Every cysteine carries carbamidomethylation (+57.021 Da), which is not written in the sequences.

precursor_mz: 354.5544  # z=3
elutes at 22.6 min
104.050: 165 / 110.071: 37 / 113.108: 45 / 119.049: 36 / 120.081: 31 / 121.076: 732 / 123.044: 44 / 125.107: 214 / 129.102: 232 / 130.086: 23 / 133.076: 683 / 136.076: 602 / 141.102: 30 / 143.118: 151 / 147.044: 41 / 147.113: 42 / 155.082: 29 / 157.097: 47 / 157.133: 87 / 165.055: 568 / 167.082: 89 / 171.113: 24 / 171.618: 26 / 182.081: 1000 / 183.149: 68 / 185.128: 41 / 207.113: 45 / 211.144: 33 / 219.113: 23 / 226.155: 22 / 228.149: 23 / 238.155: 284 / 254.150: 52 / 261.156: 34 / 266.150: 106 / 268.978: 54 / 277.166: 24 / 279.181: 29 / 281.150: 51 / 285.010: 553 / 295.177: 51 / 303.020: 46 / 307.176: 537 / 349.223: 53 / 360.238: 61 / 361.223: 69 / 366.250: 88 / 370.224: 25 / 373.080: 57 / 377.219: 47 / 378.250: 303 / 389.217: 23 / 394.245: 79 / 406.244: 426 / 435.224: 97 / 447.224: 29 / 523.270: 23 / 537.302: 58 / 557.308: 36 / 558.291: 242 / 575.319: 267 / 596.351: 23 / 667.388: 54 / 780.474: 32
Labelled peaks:
* 147.113 = y1
* 596.351 = y5
* 667.388 = y6
* 780.474 = y7
* 185.128 = b2
* 129.102 = y1-H2O
* 130.086 = y1-NH3
* 157.133 = a2
* 110.071 = Imm-H
Candidates:
1) LAPLAIQHAK (prob. 0.90)
Mods: none
Theoretical neutral mass: 1060.6393 Da
Mass error: +1.9 ppm
Cleavages seen: 5 of 9
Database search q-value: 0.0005
Source protein: Probable enoyl-CoA hydratase EchA6 (echA6, P9WNP1)
Protein positions: 187-196

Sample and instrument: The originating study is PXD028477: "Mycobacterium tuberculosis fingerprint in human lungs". Species listed for the study: Homo sapiens and Mycobacterium tuberculosis H37Rv. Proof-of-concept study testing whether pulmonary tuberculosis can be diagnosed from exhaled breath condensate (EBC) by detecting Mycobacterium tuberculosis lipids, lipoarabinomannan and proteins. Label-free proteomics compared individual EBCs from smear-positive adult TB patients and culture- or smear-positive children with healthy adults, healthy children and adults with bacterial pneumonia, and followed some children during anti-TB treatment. Experimental condition: material: exhaled breath condensate; extract: total protein, trypsin digest. Peptides were generated by digestion with trypsin. The instrument in this experiment was Q Exactive HF-X.